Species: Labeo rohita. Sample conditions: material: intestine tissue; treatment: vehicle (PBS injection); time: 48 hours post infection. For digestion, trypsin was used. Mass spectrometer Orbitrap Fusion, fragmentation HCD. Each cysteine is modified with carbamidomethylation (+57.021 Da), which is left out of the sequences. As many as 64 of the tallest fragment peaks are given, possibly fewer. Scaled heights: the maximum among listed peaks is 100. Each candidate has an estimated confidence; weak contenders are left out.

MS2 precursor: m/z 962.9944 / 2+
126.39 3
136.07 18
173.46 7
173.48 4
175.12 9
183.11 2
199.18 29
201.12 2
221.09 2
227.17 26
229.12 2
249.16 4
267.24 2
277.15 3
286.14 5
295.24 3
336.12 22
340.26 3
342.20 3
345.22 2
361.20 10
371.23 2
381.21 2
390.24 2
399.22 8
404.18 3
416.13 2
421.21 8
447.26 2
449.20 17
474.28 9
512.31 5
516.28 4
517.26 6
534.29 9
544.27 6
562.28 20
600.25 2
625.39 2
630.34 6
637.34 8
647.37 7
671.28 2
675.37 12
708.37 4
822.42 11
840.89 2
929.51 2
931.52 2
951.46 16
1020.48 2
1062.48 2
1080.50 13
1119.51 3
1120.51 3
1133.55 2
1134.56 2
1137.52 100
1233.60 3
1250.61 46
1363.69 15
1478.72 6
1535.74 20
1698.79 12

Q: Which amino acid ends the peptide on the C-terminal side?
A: Residue: arginine (R).

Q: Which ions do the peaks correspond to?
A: [(175.12, "y_1"), (361.20, "y_2"), (474.28, "y_3"), (637.34, "y_4"), (708.37, "y_5"), (822.42, "y_6"), (951.46, "y_7"), (1080.50, "y_8"), (1137.52, "y_9"), (1250.61, "y_10"), (1363.69, "y_11"), (1478.72, "y_12"), (1535.74, "y_13"), (1698.79, "y_14"), (227.17, "b_2"), (390.24, "b_3"), (447.26, "b_4"), (562.28, "b_5"), (675.37, "b_6"), (1119.51, "y_9-H2O"), (1120.51, "y_9-NH3"), (840.89, "y_14-H2O 2+"), (544.27, "b_5-H2O"), (199.18, "a_2"), (534.29, "a_5"), (647.37, "a_6"), (201.12, "internal-DL-CO"), (221.09, "internal-YG"), (229.12, "internal-DL"), (249.16, "internal-LY-CO"), (277.15, "internal-LY"), (286.14, "internal-GDL"), (336.12, "internal-YGD"), (342.20, "internal-DLL"), (399.22, "internal-GDLL"), (449.20, "internal-LYGD"), (136.07, "imm(Y)")]

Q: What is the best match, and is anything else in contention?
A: ILYGDLLGEENAYLWR
Conf.: confident, 99%

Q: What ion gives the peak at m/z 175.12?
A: m/z 175.12, ion y_1, the last residue (R), charge 1+.

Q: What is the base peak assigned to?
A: m/z 1137.52 is due to y_9, that is, the last 9 residues (GEENAYLWR), charge 1+.

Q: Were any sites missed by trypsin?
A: No site was missed.